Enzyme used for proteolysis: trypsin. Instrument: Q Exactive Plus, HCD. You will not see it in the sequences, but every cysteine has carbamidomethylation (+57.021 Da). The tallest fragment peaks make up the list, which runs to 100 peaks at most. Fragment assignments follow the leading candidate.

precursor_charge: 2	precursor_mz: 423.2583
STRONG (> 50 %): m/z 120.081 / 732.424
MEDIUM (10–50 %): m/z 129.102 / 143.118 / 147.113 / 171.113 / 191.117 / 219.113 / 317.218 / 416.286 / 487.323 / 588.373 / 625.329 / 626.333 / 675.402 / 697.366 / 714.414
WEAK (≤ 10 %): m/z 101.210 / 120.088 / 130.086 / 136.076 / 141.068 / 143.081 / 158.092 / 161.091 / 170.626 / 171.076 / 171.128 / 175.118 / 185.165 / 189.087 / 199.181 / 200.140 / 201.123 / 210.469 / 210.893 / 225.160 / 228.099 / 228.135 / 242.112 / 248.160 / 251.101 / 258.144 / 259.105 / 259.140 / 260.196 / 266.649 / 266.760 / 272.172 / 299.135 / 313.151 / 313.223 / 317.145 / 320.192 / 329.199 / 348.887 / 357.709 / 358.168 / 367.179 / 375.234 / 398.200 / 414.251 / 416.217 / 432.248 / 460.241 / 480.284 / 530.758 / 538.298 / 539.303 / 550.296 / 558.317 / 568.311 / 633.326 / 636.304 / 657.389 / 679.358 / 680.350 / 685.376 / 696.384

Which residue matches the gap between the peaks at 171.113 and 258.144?
Gap: 87.031 | Match: serine (S) | Residue mass: 87.032

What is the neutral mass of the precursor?
The calculation (m/z − 1.00728) × 2 returns 844.502 Da.

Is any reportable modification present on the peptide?
No, there is none to report.

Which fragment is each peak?
147.113 → y1 +K
260.196 → y2 +L
317.218 → y3 +G
416.286 → y4 +V
487.323 → y5 +A
588.373 → y6 +T
675.402 → y7 +S
732.424 → y8 +G
171.113 → b2 +LG
258.144 → b3 +S
129.102 → y1-H2O
130.086 → y1-NH3
657.389 → y7-H2O
329.199 → y7-H2O^2
714.414 → y8-H2O
357.709 → y8-H2O^2
568.311 → b7-H2O
143.118 → a2
414.251 → p-H2O^2
161.091 → internal ST-CO
171.076 → internal ST-H2O
189.087 → internal ST
228.135 → internal AVG
317.145 → internal GSTA

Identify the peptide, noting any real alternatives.
LGSTAVGLK
Confidence: almost certain, 99%
Other possibilities: none

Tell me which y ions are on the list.
y1, y2, y3, y4, y5, y6, y7 and y8.